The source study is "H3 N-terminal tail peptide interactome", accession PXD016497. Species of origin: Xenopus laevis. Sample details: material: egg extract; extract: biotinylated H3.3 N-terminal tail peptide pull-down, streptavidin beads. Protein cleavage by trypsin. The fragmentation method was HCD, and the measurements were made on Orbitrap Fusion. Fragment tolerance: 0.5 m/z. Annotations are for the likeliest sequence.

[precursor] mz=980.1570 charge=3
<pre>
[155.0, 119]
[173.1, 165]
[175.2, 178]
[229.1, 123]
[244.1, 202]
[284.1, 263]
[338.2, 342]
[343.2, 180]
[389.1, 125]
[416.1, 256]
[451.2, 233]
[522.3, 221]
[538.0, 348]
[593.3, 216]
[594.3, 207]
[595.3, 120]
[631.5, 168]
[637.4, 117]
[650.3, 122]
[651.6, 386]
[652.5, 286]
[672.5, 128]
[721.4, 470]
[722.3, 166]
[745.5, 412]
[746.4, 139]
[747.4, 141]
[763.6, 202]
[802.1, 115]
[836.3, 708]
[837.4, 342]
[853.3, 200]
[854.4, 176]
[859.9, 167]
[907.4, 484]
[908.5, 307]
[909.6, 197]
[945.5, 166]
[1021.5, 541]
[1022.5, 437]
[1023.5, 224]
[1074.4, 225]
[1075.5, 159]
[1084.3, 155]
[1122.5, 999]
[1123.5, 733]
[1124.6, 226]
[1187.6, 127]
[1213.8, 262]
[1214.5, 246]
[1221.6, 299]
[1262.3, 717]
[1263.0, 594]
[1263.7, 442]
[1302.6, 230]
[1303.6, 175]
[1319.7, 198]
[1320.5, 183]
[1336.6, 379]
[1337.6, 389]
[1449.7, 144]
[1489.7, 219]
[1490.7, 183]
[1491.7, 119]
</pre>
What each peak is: 175.2 -> y(1) +R, 338.2 -> y(2) +Y, 451.2 -> y(3) +L, 522.3 -> y(4) +A, 593.3 -> y(5) +A, 721.4 -> y(6) +Q, 836.3 -> y(7) +D, 907.4 -> y(8) +A, 1021.5 -> y(9) +N, 1122.5 -> y(10) +T, 1221.6 -> y(11) +V, 1336.6 -> y(12) +D, 1449.7 -> y(13) +I, 1213.8 -> y(22)++, 1262.3 -> y(23)++ +P, 173.1 -> b(2) +AT, 416.1 -> b(4) +EN, 853.3 -> b(8), 631.5 -> b(12)++, 1489.7 -> b(14) +VE, 745.5 -> b(14)++, 802.1 -> b(15)++ +I, 859.9 -> b(16)++ +D, 155.0 -> b(2)-H2O, 284.1 -> b(3)-H2O, 722.3 -> y(6) iso1, 837.4 -> y(7) iso1, 908.5 -> y(8) iso1, 1022.5 -> y(9) iso1, 1123.5 -> y(10) iso1, 1337.6 -> y(12) iso1, 1490.7 -> b(14) iso1
Best match: ATENPPSRPPDVVEIDVTNADQAALYR, confident, 99%
Chemical formula: C126H200N36O45; Precursor error: +0.8 ppm; Explained intensity: 62%; Bonds covered: 18 of 26; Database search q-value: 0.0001; Order not fixed by the main ion series: A1-T2, E3-N4, P6-R8, P9-V12, V13-E14